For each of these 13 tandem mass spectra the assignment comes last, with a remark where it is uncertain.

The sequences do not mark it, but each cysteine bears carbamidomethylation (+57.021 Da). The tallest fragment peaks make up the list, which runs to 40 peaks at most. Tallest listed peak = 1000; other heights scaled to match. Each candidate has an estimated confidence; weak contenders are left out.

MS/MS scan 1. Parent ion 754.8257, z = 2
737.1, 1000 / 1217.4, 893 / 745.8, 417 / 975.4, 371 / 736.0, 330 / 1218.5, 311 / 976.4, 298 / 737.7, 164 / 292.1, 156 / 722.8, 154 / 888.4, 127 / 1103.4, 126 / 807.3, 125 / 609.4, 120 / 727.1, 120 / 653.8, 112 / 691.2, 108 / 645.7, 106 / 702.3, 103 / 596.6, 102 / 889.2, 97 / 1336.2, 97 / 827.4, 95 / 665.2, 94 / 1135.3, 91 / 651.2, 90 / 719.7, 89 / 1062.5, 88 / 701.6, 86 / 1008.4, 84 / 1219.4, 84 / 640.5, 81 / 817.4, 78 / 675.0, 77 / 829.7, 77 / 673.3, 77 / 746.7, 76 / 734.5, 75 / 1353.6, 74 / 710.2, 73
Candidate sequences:
  YQGGGASADSMQSLH (very strong)
Calculated monoisotopic mass: 1507.6362 Da | Neutral mass: 1507.637 Da | Order not shown by the fragments: G5-A6, S10-L14
Interpreted peaks: y6 at 702.3, y7 at 817.4, y8 at 888.4, y9 at 975.4, y11 at 1103.4, y13 at 1217.4, y13++ at 609.4, y14++ at 673.3, b2 at 292.1, b9 at 807.3, b14 at 1353.6, b8-NH3 at 675.0, b11-NH3 at 1008.4, b12-H2O at 1135.3, precursor-H2O++ at 745.8, y13 iso1 at 1218.5

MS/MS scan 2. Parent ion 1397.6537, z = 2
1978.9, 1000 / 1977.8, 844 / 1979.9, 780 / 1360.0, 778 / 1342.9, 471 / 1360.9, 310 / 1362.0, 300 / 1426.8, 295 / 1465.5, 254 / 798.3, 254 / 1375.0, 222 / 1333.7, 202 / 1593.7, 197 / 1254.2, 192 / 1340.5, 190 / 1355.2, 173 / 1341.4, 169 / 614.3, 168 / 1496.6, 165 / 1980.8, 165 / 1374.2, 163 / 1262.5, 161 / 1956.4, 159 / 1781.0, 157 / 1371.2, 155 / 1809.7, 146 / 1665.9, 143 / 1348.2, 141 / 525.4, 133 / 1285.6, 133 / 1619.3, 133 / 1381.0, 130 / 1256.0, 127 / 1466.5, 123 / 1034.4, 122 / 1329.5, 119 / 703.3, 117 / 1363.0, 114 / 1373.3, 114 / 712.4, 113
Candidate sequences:
  SLSGESAAIPATDQPASTSIQSDESSEK selected as M+1 (weak)
Neutral mass: 2793.293 Da (M+1 peak)
Interpreted peaks: y14 at 1465.5, y15 at 1593.7, y17 at 1809.7, y19 at 1977.8, b8 at 703.3, b16 at 1496.6, b7-H2O at 614.3, b9-H2O at 798.3, y14 iso1 at 1466.5, y19 iso1 at 1978.9

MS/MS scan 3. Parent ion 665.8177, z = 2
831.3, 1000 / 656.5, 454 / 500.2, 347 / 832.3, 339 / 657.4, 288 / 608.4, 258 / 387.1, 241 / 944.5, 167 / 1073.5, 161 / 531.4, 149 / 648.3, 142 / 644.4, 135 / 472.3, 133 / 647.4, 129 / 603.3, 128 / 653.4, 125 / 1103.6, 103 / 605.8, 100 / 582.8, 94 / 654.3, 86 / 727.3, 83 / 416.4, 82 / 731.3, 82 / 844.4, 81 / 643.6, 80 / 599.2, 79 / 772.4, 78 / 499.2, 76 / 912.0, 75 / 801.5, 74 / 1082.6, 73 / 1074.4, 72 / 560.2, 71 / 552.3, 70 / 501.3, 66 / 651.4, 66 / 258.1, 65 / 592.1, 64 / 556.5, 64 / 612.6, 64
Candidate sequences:
  WAEIPEEVDSR (moderate)
Neutral mass: 1329.621 Da
Interpreted peaks: y7 at 831.3, y7++ at 416.4, y8 at 944.5, y9 at 1073.5, b2 at 258.1, b3 at 387.1, b4 at 500.2, a4 at 472.3, precursor-H2O++ at 656.5, b4 iso1 at 501.3, y7 iso1 at 832.3, y9 iso1 at 1074.4

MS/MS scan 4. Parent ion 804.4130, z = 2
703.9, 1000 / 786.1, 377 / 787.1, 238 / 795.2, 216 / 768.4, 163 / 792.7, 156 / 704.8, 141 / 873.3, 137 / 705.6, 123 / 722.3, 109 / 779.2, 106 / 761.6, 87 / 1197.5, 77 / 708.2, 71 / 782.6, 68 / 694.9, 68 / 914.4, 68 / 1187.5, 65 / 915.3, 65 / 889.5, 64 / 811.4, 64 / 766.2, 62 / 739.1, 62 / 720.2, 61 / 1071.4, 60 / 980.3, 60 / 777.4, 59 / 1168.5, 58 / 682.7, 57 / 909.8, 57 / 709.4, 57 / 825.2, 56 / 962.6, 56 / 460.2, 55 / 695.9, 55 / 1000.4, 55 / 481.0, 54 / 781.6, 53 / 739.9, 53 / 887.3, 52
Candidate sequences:
  SLPLDTFIEMLGDR selected as M+1 (very weak)
Neutral mass: 1606.811 Da (M+1 peak)
Interpreted peaks: y4 at 460.2, y6 at 720.2, y12++ at 703.9, b8 at 887.3, precursor-H2O++ at 795.2

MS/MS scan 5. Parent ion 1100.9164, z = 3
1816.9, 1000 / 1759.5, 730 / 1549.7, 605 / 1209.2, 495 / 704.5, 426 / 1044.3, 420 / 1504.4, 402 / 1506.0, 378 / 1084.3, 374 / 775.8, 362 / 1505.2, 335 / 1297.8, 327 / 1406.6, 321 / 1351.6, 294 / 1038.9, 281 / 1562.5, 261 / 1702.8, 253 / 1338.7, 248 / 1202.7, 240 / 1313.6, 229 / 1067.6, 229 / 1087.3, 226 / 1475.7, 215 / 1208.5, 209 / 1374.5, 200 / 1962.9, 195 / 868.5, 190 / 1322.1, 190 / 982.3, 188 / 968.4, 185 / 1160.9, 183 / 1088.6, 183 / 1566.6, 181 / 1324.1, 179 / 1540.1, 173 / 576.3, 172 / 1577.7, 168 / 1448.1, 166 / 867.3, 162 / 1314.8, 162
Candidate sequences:
  ELLVTTPGLGDYISGAILFEETLYQSTLAGK selected as M+1 (weak)
Neutral mass: 3299.727 Da (M+1 peak)
Interpreted peaks: y6 at 576.3, y7 at 704.5, y8 at 867.3, y25++ at 1322.1, b22++ at 1160.9, b26++ at 1406.6, b27-H2O++ at 1448.1, b28-H2O++ at 1504.4, b23-H2O++ or b23-NH3++ at 1208.5, y25-H2O++ or y25-NH3++ at 1313.6, b30++ or y30-NH3++ at 1577.7

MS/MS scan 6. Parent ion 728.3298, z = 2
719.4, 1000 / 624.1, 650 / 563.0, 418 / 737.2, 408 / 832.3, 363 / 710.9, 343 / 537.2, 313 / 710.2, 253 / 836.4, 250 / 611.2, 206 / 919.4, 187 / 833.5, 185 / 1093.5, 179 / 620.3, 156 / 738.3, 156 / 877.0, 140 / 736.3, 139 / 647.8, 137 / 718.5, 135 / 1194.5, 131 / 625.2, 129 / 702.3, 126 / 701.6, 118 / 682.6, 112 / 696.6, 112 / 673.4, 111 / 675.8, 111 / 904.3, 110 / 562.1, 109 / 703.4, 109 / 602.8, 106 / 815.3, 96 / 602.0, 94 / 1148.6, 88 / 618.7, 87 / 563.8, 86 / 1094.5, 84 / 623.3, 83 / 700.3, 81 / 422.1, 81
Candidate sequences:
  AYQEQVLSN[Deamidated]CSR (very strong)
Calculated monoisotopic mass: 1454.6460 Da | Neutral mass: 1454.645 Da | Order not shown by the fragments: A1-Y2, E4-Q5, S11-R12
Interpreted peaks: y3 at 422.1, y4 at 537.2, y5 at 624.1, y6 at 737.2, y7 at 836.4, y9 at 1093.5, y10++ at 611.2, b5 at 620.3, b7 at 832.3, b8 at 919.4, b10 at 1194.5, b6-NH3 at 702.3, b7-NH3 at 815.3, y5 iso1 at 625.2, y6 iso1 at 738.3, b7 iso1 at 833.5, y9 iso1 at 1094.5

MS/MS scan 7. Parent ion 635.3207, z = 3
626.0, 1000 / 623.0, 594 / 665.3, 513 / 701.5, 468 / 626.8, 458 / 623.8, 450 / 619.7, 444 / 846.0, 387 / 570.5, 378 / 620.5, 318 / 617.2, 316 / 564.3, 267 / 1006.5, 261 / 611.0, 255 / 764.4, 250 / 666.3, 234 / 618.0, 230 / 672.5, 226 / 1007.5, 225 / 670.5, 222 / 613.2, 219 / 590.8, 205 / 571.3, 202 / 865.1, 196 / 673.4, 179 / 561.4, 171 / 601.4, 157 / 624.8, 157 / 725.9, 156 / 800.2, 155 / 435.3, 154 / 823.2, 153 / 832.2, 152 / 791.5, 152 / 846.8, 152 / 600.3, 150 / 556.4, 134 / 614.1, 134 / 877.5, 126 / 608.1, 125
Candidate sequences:
  GTTDCLGHIALVTELM[Oxidation]R selected as M+1 (very strong)
Calculated monoisotopic mass: 1901.9339 Da | Neutral mass: 1902.940 Da (M+1 peak) | Order not shown by the fragments: G1-G7, H8-A10
Interpreted peaks: y3 at 435.3, y4 at 564.3, y5 at 665.3, y6 at 764.4, y7 at 877.5, y10++ at 600.3, b11++ at 570.5, b12++ at 619.7, b13++ at 670.5, b15++ at 791.5, b16++ at 865.1, b11-H2O++ at 561.4, b12-H2O++ at 611.0, b14-H2O++ at 725.9, y5 iso1 at 666.3

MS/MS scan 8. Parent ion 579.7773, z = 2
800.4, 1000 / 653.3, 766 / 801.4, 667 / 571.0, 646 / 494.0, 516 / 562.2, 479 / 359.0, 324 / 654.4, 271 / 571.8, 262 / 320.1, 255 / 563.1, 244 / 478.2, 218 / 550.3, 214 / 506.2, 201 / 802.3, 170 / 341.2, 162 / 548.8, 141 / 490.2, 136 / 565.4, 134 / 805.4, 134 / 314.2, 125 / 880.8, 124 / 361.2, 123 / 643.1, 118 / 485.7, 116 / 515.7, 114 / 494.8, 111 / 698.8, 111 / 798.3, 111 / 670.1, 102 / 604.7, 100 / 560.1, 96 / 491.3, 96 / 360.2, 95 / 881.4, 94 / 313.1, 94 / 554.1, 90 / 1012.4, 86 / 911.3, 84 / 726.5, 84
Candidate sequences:
  N[Deamidated]GWFYELTK (very strong)
Calculated monoisotopic mass: 1157.5393 Da | Neutral mass: 1157.540 Da | Order not shown by the fragments: N1-G2
Interpreted peaks: y3 at 361.2, y4 at 490.2, y5 at 653.3, y6 at 800.4, y7++ at 494.0, b3 at 359.0, b4 at 506.2, b6 at 798.3, b7 at 911.3, b8 at 1012.4, b3-H2O at 341.2, a4 at 478.2, precursor-H2O++ at 571.0, y5 iso1 at 654.4, y6 iso1 at 801.4

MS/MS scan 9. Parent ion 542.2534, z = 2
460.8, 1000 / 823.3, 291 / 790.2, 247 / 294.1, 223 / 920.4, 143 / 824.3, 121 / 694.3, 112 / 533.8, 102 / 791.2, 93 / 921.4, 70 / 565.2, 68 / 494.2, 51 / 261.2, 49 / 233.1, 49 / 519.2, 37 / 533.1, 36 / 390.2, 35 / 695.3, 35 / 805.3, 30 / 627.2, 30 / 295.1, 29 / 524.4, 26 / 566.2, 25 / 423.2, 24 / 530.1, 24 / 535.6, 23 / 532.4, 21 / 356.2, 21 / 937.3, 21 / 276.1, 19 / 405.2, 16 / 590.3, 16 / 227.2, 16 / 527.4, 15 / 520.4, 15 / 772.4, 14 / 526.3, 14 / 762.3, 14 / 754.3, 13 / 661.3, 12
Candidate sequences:
  YPQ[Deamidated]EAAEFK (very strong)
Calculated monoisotopic mass: 1082.4920 Da | Neutral mass: 1082.492 Da | Order not shown by the fragments: none
Interpreted peaks: y2 at 294.1, y3 at 423.2, y4 at 494.2, y5 at 565.2, y6 at 694.3, y7 at 823.3, y8 at 920.4, y8++ at 460.8, b2 at 261.2, b3 at 390.2, b4 at 519.2, b6 at 661.3, b7 at 790.2, b8 at 937.3, y2-H2O at 276.1, y7-H2O at 805.3, a2 at 233.1, precursor-H2O++ at 533.1, b4 iso1 at 520.4, y5 iso1 at 566.2, y6 iso1 at 695.3, b7 iso1 at 791.2, y7 iso1 at 824.3, y8 iso1 at 921.4

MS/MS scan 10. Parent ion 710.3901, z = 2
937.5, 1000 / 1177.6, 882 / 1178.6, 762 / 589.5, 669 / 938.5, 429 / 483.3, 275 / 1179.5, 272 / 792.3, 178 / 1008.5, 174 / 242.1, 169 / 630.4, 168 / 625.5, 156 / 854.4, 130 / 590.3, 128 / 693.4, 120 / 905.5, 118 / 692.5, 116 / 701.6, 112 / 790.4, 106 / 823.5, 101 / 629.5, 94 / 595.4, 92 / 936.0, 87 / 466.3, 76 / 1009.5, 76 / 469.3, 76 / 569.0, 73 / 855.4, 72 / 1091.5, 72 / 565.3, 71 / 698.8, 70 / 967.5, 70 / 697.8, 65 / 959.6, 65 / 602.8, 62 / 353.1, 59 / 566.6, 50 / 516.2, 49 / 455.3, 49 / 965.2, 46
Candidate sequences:
  IQPIIGMVAEGYK selected as M+1 (weak)
Neutral mass: 1418.766 Da (M+1 peak)
Interpreted peaks: y8 at 854.4, y9 at 967.5, y11 at 1177.6, y11++ at 589.5, b2 at 242.1, b5 at 565.3, b9-H2O at 905.5, b11-H2O at 1091.5, y8 iso1 at 855.4, y11 iso1 at 1178.6

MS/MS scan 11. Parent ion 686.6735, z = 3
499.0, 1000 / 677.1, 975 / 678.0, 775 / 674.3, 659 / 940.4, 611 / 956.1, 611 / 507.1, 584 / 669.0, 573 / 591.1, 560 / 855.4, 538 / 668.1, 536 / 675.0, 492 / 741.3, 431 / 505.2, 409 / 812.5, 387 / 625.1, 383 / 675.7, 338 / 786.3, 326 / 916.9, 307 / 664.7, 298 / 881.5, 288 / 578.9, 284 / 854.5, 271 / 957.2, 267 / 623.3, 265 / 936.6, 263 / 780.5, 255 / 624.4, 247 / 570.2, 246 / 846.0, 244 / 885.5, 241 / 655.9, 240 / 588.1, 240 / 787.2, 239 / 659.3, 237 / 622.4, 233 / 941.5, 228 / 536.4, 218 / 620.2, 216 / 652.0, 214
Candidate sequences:
  NAYHGLSAATMGAAGLHTWK selected as M+1 (very strong)
Calculated monoisotopic mass: 2055.9949 Da | Neutral mass: 2056.999 Da (M+1 peak) | Order not shown by the fragments: N1-A2, G5-A8, G15-W19
Interpreted peaks: y6 at 741.3, y9 at 940.4, y10++ at 536.4, y12++ at 622.4, y16++ at 786.3, y17++ at 855.4, y18++ at 936.6, b9 at 885.5, b12++ at 588.1, b13++ at 623.3, b19++ at 956.1, y7 or b17++ at 812.5, y9 iso1 at 941.5

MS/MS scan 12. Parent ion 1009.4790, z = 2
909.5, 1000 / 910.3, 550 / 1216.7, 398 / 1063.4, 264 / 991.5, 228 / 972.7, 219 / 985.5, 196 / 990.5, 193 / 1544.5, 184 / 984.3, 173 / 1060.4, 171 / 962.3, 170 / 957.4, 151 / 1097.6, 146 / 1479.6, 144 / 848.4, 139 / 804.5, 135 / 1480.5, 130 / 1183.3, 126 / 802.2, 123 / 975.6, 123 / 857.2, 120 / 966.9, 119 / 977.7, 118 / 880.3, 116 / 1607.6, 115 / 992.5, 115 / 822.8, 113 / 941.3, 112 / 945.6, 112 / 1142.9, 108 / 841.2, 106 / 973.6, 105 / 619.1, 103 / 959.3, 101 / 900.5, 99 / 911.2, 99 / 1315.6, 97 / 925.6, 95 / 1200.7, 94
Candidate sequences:
  AQPIQSSGGMVLNDSPMER selected as M+1 (strong)
Calculated monoisotopic mass: 2015.9405 Da | Neutral mass: 2016.943 Da (M+1 peak) | Order not shown by the fragments: A1-Q2, P3-I4, S6-M10, V11-L12, N13-D14, S15-R19
Interpreted peaks: y5 at 619.1, y7 at 848.4, y9 at 1060.4, y14 at 1479.6, y15 at 1607.6, y15++ at 804.5, y17++ at 909.5, b10 at 957.4, y14 iso1 at 1480.5

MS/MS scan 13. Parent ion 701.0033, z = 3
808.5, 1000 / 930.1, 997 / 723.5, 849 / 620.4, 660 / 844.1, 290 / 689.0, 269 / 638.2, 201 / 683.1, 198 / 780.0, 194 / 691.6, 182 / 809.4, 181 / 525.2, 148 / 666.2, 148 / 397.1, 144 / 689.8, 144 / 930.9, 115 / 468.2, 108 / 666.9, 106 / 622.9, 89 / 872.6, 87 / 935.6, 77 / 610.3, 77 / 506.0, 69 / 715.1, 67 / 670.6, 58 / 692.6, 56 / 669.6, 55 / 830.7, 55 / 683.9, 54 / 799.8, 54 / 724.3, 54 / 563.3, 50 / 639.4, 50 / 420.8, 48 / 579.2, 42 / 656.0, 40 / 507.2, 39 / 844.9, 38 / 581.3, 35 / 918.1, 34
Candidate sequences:
  EIN[Deamidated]GAGINSSFAVHQDIDGR (very strong)
Calculated monoisotopic mass: 2099.9872 Da | Neutral mass: 2099.988 Da | Order not shown by the fragments: E1-I2, F11-V13, H14-D18, G19-R20
Interpreted peaks: y7++ at 420.8, y10++ at 579.2, y11++ at 622.9, y12++ at 666.2, y13++ at 723.5, y14++ at 780.0, y15++ at 808.5, y16++ at 844.1, y17++ at 872.6, y18++ at 930.1, y18+++ at 620.4, b18++ at 935.6, b4-H2O at 397.1, b5-H2O at 468.2, b6-H2O at 525.2, b7-H2O at 638.2

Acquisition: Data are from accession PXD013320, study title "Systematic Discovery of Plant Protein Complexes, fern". The specimen is from Ceratopteris richardii. Peptides were generated by digestion with trypsin. The instrument was Orbitrap Fusion. MS2 resolution: low (0.5 m/z tolerance).